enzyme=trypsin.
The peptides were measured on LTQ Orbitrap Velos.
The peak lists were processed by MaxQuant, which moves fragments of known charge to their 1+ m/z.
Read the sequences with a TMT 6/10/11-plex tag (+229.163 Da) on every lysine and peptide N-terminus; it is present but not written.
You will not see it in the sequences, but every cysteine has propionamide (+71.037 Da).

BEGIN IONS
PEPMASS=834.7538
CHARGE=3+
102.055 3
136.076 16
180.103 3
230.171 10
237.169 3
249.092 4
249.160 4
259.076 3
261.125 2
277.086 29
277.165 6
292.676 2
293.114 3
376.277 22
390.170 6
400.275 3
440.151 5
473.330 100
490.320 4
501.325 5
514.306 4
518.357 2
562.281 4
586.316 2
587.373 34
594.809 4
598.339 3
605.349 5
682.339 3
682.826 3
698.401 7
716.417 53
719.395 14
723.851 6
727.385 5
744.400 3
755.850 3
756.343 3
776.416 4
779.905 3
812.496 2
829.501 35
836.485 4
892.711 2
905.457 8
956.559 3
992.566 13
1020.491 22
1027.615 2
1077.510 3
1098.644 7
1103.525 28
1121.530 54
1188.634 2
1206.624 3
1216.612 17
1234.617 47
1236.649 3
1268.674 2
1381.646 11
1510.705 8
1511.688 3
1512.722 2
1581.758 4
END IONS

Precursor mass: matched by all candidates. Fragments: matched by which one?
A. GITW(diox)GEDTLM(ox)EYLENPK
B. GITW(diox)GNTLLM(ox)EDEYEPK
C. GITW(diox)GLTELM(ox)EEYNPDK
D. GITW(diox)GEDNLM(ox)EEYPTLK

Answer A: GITW(diox)GEDTLM(ox)EYLENPK.

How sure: high
Peak identities:
376.277	y1+
473.330	y2+
237.169	y2++
587.373	y3+
716.417	y4+
829.501	y5+
992.566	y6+
400.275	b2+
501.325	b3+
719.395	b4+
776.416	b5+
905.457	b6+
1020.491	b7+
1121.530	b8+
1234.617	b9+
1381.646	b10+
1510.705	b11+
698.401	y4-H2O+
1103.525	b8-H2O+
1216.612	b9-H2O+
1206.624	a9+
249.092	int(M(ox)E-CO)
259.076	int(M(ox)E-H2O)
261.125	int(LM(ox))
277.086	int(M(ox)E)
293.114	int(EY)
390.170	int(LM(ox)E)
440.151	int(M(ox)EY)
102.055	imm E
136.076	imm Y
230.171	tag ion